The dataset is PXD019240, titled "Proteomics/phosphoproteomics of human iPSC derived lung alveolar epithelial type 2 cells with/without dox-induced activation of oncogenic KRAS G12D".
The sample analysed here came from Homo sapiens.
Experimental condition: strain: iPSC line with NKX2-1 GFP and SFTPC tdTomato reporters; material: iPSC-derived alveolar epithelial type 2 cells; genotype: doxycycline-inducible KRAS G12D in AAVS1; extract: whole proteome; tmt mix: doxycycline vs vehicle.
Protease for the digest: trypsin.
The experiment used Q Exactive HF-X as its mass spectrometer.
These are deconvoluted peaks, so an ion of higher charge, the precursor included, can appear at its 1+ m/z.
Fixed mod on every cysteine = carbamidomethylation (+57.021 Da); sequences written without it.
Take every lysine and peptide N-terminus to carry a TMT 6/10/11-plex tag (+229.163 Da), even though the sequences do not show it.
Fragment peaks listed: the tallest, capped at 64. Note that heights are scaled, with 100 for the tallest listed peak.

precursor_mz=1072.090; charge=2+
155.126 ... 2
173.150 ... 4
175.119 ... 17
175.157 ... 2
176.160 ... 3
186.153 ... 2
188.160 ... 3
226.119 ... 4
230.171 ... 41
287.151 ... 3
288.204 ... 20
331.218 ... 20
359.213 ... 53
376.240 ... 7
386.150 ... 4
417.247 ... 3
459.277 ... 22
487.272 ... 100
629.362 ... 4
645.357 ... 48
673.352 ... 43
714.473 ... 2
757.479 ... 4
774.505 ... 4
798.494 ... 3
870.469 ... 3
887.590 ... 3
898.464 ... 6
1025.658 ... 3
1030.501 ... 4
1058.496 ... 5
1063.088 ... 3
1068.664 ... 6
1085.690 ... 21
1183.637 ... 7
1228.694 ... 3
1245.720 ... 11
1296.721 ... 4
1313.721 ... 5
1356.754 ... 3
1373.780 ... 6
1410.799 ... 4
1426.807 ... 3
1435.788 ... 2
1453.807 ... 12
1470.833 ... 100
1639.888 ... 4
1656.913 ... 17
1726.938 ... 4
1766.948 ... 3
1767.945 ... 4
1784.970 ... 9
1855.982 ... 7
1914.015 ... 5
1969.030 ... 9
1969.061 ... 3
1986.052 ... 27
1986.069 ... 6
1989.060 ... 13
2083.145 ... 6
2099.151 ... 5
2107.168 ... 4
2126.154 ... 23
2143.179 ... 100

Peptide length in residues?
Residues: 13.

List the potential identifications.
EQWPQCPTIKEIR - 99%

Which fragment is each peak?
y1 (175.12), PQ internal (226.12), intact tag (230.17), y2 (288.20), a1 (331.22), b1 (359.21), PQC internal (386.15), y3 (417.25), a2 (459.28), b2 (487.27), a3 (645.36), b3 (673.35), y4-17 (757.48), y4 (774.51), PTIKE internal (798.49), a5 (870.47), y5 (887.59), b5 (898.46), a6 (1030.50), b6 (1058.50), prec-18^2+ (1063.09), y7-17 (1068.66), y7 (1085.69), y8-17 (1228.69), y8 (1245.72), y9-17 (1356.75), y9 (1373.78), y10-17 (1453.81), y10 (1470.83), y11-17 (1639.89), y11 (1656.91), b10 (1726.94), y12-18 (1766.95), y12-17 (1767.95), y12 (1784.97), b11 (1855.98), b12 (1969.06), prec (2143.18)

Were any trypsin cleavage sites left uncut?
Number missed: 1, directly after K10.